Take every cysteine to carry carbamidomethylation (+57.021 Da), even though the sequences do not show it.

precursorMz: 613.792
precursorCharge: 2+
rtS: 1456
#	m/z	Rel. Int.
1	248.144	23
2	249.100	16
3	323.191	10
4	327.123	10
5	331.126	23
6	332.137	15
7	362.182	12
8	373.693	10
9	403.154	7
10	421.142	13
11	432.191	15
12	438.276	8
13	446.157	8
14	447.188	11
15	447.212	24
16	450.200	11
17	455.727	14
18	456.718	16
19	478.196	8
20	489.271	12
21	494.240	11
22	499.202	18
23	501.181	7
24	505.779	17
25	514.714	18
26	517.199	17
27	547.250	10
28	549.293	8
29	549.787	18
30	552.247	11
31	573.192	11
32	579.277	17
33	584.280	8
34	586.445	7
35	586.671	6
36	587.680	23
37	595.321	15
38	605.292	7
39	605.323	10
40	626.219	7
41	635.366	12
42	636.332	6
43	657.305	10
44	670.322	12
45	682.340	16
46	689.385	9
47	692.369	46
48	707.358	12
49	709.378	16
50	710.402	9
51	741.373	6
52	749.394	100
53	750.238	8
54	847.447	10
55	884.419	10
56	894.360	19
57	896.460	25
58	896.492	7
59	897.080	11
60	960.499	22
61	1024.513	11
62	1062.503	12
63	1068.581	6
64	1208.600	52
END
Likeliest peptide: SDQFGGSPIYR - 0.90
Chemical formula: C54H79N15O18; Intensity explained: 26%; Backbone bonds with an ion: 4 of 10; Taxon: Caulobacter vibrioides
Peak assignments: 692.37 [y6], 749.39 [y7], 896.46 [y8], 1024.51 [y9], 331.13 [b3], 478.20 [b4], 517.20 [b5-H2O], 450.20 [a4], 605.29 [parent-NH3++]

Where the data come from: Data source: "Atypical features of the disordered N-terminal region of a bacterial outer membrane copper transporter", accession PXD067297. The origin of the sample is Caulobacter vibrioides NA1000. Conditions of this sample: strain: NA1000; medium: PYE. Protease: trypsin. Data acquired on timsTOF Pro.